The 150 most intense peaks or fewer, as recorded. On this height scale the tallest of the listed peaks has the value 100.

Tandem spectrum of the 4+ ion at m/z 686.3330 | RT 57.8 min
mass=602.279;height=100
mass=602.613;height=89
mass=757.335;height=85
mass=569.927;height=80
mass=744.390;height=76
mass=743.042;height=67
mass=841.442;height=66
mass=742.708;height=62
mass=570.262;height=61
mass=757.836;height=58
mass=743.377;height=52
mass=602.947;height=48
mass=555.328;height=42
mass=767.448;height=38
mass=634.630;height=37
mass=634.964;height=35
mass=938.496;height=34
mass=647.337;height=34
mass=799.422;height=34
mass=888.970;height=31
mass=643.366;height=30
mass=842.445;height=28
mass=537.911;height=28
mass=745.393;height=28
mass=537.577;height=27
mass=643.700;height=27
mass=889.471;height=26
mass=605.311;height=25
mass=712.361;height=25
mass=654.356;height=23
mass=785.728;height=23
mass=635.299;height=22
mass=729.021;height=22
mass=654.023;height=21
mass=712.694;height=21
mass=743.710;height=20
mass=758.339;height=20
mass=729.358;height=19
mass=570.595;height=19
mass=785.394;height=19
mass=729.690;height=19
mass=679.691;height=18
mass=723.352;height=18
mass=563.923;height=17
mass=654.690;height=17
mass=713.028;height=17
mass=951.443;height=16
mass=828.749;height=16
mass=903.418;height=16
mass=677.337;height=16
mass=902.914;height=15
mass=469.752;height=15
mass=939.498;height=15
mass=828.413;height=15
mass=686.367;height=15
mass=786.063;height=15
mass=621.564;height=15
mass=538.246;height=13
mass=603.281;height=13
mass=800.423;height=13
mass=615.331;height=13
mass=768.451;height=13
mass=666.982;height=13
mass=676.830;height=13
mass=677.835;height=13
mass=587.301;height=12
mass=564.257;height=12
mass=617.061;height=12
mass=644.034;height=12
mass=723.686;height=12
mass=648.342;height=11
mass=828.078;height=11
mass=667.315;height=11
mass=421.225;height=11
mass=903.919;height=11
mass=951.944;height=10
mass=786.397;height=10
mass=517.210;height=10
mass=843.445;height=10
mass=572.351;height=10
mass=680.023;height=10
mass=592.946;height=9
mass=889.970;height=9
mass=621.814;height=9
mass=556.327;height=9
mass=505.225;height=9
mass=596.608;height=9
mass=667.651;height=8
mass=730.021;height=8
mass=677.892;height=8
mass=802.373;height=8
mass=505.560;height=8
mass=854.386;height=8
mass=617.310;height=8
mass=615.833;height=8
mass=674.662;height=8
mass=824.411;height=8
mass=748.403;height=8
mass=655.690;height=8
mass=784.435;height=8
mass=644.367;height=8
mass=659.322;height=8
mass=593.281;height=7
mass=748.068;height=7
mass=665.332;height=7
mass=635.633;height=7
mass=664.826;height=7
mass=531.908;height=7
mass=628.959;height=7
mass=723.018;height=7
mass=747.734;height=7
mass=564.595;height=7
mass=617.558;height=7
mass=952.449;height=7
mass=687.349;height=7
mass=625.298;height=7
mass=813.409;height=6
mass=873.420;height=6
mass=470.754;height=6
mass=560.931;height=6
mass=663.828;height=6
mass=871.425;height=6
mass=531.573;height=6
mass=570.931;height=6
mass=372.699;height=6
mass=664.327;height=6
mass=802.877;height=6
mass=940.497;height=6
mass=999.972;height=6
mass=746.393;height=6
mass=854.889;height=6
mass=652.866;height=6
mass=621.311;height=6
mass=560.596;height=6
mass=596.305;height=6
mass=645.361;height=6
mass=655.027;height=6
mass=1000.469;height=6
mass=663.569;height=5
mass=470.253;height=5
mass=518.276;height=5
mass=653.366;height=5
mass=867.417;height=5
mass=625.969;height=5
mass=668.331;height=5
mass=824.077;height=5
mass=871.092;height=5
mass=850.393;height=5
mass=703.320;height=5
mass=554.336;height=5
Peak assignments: -
Potential peptides: unassigned
Measured neutral mass: 2741.303 Da

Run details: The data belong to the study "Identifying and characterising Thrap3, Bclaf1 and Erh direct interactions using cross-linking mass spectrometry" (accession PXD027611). Origin (species): Mus musculus. Conditions of this sample: strain: mouse embryonic stem cells; material: nuclear extract; treatment: DSSO cross-linking; extract: anti-ARID1A immunoprecipitation, high-pH reversed-phase fractionated. Enzymatic digestion was performed using trypsin. Precursors were fragmented using CID; instrument: Orbitrap Fusion Lumos.